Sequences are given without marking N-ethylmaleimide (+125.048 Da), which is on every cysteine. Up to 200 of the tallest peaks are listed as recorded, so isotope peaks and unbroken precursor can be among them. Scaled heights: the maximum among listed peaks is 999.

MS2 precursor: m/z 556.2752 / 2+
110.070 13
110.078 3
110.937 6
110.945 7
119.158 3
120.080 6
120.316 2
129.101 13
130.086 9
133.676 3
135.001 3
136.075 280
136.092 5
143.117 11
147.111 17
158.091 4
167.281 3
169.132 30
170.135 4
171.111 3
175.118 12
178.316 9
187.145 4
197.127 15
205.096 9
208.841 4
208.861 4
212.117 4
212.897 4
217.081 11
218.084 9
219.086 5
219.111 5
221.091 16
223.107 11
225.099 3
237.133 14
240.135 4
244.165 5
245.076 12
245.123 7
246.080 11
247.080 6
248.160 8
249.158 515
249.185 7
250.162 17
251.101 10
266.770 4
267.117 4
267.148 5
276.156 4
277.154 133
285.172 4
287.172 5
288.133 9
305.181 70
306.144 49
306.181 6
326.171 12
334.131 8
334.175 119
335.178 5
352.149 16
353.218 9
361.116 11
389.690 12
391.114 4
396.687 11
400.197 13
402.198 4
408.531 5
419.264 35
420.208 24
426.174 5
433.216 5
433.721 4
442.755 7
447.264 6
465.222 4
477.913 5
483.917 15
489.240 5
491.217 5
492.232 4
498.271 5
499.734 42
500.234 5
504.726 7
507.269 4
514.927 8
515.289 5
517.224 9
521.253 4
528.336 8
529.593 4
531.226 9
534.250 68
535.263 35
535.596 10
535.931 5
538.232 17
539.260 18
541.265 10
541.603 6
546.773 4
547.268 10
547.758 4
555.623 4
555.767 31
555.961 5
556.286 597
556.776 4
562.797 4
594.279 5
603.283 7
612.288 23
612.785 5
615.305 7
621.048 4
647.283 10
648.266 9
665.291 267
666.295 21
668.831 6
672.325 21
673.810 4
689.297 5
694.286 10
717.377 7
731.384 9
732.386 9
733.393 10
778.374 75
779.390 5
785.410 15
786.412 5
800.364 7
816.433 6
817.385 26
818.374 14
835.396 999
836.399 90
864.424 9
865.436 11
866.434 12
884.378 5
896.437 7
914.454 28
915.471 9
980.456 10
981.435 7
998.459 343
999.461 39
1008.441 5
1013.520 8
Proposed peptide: IYGIMNDGTK (confidence 99%)
Bonds covered: 9 of 9
Measured neutral mass: 1110.536 Da
Order taken from the database: none
Peak labels:
- 147.111: y1
- 248.160: y2
- 305.181: y3
- 420.208: y4
- 534.250: y5
- 665.291: y6
- 778.374: y7
- 389.690: y7^2
- 835.396: y8
- 998.459: y9
- 499.734: y9^2
- 277.154: b2
- 334.175: b3
- 129.101: y1-H2O
- 130.086: y1-NH3
- 287.172: y3-H2O
- 402.198: y4-H2O
- 517.224: y5-NH3
- 647.283: y6-H2O
- 648.266: y6-NH3
- 817.385: y8-H2O
- 818.374: y8-NH3
- 980.456: y9-H2O
- 981.435: y9-NH3
- 491.217: y9-NH3^2
- 249.158: a2
- 547.268: prec-H2O^2
- 547.758: prec-NH3^2
- 143.117: int. GI-CO
- 171.111: int. GI
- 221.091: int. YG
- 361.116: int. MND
- 136.075: Y immonium
- 250.162: a2 13C
- 306.181: y3 13C
- 335.178: b3 13C
- 500.234: y9^2 13C
- 666.295: y6 13C
- 836.399: y8 13C
- 999.461: y9 13C

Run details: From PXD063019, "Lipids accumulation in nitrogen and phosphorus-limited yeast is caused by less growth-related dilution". The study covers Yarrowia lipolytica and Rhodotorula toruloides. Sample conditions: strain: IFO0880; material: cells; method: label-free data-dependent acquisition, Orbitrap Fusion Lumos. Proteins were cut into peptides with trypsin. Which fragmentation method? HCD.